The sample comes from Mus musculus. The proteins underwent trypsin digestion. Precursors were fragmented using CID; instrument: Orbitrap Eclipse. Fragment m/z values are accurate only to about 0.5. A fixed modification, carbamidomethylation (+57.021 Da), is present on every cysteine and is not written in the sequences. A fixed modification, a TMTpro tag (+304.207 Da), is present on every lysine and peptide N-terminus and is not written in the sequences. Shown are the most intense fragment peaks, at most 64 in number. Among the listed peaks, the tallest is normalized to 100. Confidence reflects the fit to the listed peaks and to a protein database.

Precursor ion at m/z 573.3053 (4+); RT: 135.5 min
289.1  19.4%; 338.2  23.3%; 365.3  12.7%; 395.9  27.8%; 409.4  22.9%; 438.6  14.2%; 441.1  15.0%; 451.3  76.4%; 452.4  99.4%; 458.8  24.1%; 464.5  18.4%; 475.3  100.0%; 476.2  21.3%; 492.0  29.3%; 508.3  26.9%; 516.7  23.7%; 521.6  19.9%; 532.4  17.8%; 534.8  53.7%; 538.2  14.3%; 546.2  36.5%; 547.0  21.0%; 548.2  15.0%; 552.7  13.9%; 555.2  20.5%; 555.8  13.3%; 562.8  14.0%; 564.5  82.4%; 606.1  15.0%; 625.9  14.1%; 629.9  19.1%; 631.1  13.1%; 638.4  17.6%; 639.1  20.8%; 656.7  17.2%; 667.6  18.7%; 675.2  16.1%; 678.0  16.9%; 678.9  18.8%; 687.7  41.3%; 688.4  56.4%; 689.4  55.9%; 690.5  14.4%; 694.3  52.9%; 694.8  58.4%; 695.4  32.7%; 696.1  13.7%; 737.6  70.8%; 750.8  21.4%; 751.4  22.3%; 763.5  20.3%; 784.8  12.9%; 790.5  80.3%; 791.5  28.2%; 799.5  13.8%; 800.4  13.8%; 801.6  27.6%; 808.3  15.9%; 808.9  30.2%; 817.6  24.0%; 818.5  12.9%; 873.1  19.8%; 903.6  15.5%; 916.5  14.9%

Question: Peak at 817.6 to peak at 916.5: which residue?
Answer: Gap: 98.9 | Match: valine (V) | Residue mass: 99.1

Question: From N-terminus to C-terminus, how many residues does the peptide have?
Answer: Peptide length = 17 residues.

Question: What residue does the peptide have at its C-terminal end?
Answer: Arginine, written R.

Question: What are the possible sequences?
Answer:
* GLAEDIENEVVQITWNR [99%]

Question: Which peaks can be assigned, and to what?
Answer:
289.1 → y_2
689.4 → y_5
817.6 → y_6
409.4 → y_6²⁺
916.5 → y_7
508.3 → y_8²⁺
694.8 → y_11²⁺
873.1 → y_14²⁺
790.5 → b_5
903.6 → b_6
638.4 → b_9²⁺
687.7 → b_10²⁺
737.6 → b_11²⁺
801.6 → b_12²⁺
475.3 → b_2 or y_3
690.5 → y_5 13C
791.5 → b_5 13C
818.5 → y_6 13C

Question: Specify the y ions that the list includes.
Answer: y2, y5, y6, y7, y8, y11 and y14.

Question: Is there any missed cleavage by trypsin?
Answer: No, none.

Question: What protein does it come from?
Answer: 116 kDa U5 small nuclear ribonucleoprotein component (Eftud2, O08810), residues 694 to 710.